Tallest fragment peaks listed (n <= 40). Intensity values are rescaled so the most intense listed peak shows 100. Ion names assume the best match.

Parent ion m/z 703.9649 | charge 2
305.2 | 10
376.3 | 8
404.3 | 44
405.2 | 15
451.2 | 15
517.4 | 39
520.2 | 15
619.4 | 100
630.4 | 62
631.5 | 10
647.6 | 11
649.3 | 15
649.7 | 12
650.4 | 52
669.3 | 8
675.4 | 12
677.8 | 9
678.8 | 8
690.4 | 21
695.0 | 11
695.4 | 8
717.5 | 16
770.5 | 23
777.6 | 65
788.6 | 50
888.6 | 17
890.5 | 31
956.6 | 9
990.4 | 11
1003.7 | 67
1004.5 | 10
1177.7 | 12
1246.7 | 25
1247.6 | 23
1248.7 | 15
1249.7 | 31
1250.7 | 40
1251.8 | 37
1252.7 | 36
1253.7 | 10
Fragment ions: y3+ at 619.4 | y7+ at 1003.7 | y5+ at 777.6 | b3+ at 630.4 | b5+ at 788.6 | b1+ at 404.3 | b2+ at 517.4 | y6+ at 890.5 | b5-H2O+ at 770.5 | y4+ at 690.4 | b4+ at 717.5 | b1+ iso1 at 405.2 | y1+ at 451.2 | parent-H2O++ at 695.0 | b3+ iso1 at 631.5 | y7+ iso1 at 1004.5 | b7+ at 956.6 | a1+ at 376.3
Putative peptide: [TMTpro]-VLISAPAK[TMTpro]
ID confidence: very strong
Modified residues: a TMTpro tag on the N-terminus and a TMTpro tag on K8; Molecular formula: C53[13C]14H117N11[15N]4O16; Error: -0.1 ppm; Explained intensity: 59%; Bond coverage: 6 of 7; From protein: NAD-dependent glyceraldehyde-3-phosphate dehydrogenase (KY5_1871c, A0A291Q5A1); Organism: Streptomyces formicae; Neutral mass: 1405.915 Da; Residues whose order the peaks leave open: P6-A7

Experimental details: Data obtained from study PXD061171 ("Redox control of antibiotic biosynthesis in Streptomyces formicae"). Taxonomy: Streptomyces formicae. Digestion protease: trypsin. Recorded with CID fragmentation (instrument: Orbitrap Eclipse). Low-resolution MS/MS; allow 0.5 m/z on fragment masses.